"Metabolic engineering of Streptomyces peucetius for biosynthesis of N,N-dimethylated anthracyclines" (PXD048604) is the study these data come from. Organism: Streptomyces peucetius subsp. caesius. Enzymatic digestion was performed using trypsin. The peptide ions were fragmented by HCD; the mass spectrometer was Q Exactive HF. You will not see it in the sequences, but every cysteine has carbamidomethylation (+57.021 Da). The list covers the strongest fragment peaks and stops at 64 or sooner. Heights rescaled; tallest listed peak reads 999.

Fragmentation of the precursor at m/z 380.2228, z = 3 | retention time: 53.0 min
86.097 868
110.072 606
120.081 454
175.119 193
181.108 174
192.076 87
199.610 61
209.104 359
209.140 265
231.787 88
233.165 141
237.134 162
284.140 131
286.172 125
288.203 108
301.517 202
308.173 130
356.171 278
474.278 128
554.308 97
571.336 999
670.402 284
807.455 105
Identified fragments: 175.12 is y1 +R; 288.20 is y2 +L; 474.28 is y3 +W; 571.34 is y4 +P; 286.17 is y4 2+; 670.40 is y5 +V; 807.46 is y6 +H; 554.31 is y4-NH3; 233.17 is a2; 181.11 is int AH-CO; 209.10 is int AH; 209.14 is int HV-CO; 237.13 is int HV; 284.14 is int PW; 308.17 is int AHV; 356.17 is int FAH; 86.10 is immonium L/I; 110.07 is immonium H; 120.08 is immonium F
Candidates:
  LFAHVPWLR [very high]
Chemical formula: C57H83N15O10; Monoisotopic mass: 1137.6447 Da; Error: +1.6 ppm; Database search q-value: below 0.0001; Protein: Zinc-dependent metalloprotease (OGH68_24310, A0ABY6IC29); Residues: 263-271; Protein's organism: Streptomyces peucetius; Precursor neutral mass: 1137.647 Da; Order not shown by the fragments: L1-A3